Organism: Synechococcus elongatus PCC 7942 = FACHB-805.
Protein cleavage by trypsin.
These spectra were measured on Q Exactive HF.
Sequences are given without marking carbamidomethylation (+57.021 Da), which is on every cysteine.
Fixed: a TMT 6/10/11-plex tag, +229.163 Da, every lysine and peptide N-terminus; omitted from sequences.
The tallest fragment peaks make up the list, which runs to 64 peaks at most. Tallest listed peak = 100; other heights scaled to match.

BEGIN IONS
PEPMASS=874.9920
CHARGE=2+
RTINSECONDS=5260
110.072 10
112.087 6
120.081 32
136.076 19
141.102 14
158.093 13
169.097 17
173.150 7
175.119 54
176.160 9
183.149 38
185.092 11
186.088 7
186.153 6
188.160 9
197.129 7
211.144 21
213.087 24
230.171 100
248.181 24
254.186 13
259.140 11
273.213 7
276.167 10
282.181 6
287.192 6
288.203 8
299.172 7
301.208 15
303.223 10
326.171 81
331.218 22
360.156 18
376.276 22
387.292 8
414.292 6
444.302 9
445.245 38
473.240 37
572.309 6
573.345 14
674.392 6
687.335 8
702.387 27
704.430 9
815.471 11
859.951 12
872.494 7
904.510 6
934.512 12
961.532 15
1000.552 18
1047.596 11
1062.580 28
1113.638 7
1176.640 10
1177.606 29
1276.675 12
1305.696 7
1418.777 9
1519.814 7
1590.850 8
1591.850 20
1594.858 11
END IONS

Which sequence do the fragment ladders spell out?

The precursor appears at m/z 874.9920 with charge 2+; its neutral mass is 1747.969 Da.

y ladder, read from the C-terminal end, beginning with water plus a proton (19.018):
y1 175.119: +156.101 = R
y2 276.167: +101.048 = T
y? 934.512: +658.345 = an unassigned stretch
y? 1047.596: +113.084 = L/I
y? 1176.640: +129.044 = E
y? 1418.777: +242.137 = tentatively E + L/I, order unknown
Delta (MH+ - last y): 330.20 = T with the terminal +229.16

The b-ion series, read from the N-terminus, with a start of 1.007 (one proton):
b1 331.218: +330.211 = T with the terminal +229.16
b2 444.302: +113.084 = L/I
b3 573.345: +129.043 = E
b4 702.387: +129.042 = E
b5 815.471: +113.084 = L/I
b6 872.494: +57.023 = G
b7 1000.552: +128.058 = Q
b8 1113.638: +113.086 = L/I

Given the precursor mass, the b ion at 1113.638 and the y ion at 276.167 break bonds that are 360.18 apart: an unassigned stretch

What the steps support is TLEELGQL[360.18 Da]TR; they leave the rest open. Each L may be isoleucine.

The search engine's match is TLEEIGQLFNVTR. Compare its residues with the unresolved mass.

360.18 Da is FNV, whose residues add up to 360.180.
The peptide's calculated mass is 1747.967 Da.

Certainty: high, 99%
Ion assignments: 175.119 is y1, 276.167 is y2, 934.512 is y8, 1047.596 is y9, 1176.640 is y10, 1418.777 is y12, 331.218 is b1, 444.302 is b2, 573.345 is b3, 702.387 is b4, 815.471 is b5, 872.494 is b6, 1000.552 is b7, 1113.638 is b8, 158.093 is y1-NH3, 259.140 is y2-NH3, 303.223 is a1, 674.392 is a4, 299.172 is internal IGQ, 112.087 is imm R-NH3, 120.081 is imm F, 230.171 is tag ion